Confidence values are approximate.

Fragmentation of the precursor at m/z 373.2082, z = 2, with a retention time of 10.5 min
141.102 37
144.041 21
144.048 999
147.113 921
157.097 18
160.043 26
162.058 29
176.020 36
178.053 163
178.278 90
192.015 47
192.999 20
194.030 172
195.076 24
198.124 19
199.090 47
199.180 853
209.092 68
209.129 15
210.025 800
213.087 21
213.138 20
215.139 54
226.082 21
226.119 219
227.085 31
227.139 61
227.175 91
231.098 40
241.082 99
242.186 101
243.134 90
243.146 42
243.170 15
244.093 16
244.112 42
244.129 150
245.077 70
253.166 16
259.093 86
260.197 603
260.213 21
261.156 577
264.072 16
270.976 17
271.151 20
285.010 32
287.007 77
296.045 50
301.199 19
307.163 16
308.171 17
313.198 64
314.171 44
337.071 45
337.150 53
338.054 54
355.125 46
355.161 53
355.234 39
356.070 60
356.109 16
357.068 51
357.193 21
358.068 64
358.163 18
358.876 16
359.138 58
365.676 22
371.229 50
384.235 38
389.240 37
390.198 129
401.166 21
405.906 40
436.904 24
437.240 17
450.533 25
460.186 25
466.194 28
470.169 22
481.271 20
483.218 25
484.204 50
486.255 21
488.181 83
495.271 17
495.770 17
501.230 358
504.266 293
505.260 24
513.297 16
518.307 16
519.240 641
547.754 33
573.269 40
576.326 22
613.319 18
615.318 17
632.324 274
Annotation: y1 147.113, a2 199.180, b2 227.175, int AGD 244.093, y2-H2O 244.129, int IEA 314.171, y4 390.198, y5-H2O 501.230, y5 519.240, y6 632.324
Rank 1: LIEAGDK
Probability correct: 80%

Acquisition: The study covers Homo sapiens and Mus musculus. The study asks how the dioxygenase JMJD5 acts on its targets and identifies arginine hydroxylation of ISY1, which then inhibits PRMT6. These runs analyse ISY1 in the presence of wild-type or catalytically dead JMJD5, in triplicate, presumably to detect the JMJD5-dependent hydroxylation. Sample details: genotype: JMJD5 catalytically dead mutant. The enzyme used for digestion was trypsin. MS2 spectra: HCD, acquired on Orbitrap Fusion Lumos.